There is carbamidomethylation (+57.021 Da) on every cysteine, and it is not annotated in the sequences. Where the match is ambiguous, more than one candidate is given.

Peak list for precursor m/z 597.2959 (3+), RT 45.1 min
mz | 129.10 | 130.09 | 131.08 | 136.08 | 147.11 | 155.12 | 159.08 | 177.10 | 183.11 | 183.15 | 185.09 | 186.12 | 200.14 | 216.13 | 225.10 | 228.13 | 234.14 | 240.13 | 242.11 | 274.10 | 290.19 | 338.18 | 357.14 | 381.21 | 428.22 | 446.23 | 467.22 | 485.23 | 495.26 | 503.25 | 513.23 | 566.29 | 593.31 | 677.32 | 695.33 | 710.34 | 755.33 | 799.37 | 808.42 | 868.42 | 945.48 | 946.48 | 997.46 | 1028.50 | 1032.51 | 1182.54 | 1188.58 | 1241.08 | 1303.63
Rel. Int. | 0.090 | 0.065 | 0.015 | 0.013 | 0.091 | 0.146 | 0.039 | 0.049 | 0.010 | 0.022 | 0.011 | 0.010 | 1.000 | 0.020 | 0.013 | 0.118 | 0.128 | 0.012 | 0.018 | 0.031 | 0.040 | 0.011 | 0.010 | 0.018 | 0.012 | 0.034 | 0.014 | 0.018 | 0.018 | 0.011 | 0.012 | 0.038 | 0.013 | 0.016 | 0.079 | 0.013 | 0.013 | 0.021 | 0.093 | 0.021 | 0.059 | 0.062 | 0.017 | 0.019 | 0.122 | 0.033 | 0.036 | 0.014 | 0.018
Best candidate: DISATNGVSHLEANFSK
Match probability: 99%
Runners-up: -
PTMs: none; Elemental formula: C76H120N22O28; Share of listed intensity explained: 35%; Protein match: CagA protein (cagA, E0WIG4); Organism: Helicobacter pylori; Observed mass: 1788.866 Da
Peak identities:
  234.14 y2
  1032.51 y9
  808.42 y7
  147.11 y1
  129.10 y1-H2O
  695.33 y6
  130.09 y1-NH3
  946.48 y8+i
  945.48 y8
  566.29 y5
  1188.58 y11
  216.13 y2-H2O
  495.26 y4
  381.21 y3
  677.32 y6-H2O
  467.22 int(SHLE)
  428.22 int(LEAN)
  338.18 int(SHL)

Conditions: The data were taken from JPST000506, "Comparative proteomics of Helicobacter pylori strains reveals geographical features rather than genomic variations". Conditions of this sample: organism: Helicobacter pylori. Digestion of the proteins employed trypsin.